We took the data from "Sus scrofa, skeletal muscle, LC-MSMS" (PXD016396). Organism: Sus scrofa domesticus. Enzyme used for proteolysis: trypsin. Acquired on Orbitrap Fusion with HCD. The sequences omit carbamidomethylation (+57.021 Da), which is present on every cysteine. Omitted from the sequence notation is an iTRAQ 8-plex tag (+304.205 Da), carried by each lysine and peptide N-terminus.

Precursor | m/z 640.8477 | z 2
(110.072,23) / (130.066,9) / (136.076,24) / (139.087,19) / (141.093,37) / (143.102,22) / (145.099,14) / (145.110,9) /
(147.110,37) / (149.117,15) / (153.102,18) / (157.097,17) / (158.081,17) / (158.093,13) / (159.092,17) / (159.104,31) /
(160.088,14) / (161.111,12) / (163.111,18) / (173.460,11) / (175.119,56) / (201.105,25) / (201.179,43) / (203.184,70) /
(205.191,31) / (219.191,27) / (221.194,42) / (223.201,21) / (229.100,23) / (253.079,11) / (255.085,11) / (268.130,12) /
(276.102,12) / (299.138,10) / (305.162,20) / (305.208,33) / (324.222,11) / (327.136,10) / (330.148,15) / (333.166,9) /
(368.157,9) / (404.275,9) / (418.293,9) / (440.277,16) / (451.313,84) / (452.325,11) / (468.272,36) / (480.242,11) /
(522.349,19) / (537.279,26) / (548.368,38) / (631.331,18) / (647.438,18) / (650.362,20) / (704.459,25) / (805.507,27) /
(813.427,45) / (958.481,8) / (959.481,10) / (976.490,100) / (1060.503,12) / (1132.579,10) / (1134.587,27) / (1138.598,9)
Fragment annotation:
m/z 175.119: y1
m/z 537.279: y5
m/z 650.362: y6
m/z 813.427: y7
m/z 468.272: b1
m/z 158.093: y1-NH3
m/z 305.162: y2-NH3
m/z 440.277: a1
m/z 136.076: immonium Y
Sequences that fit: {"YYIGSAFR": "very high"}
Monoisotopic mass: 1279.6868 Da
Mass error: -4.6 ppm
Explained intensity: 18%
Observed mass: 1279.681 Da
Termini: one end was not made by the enzyme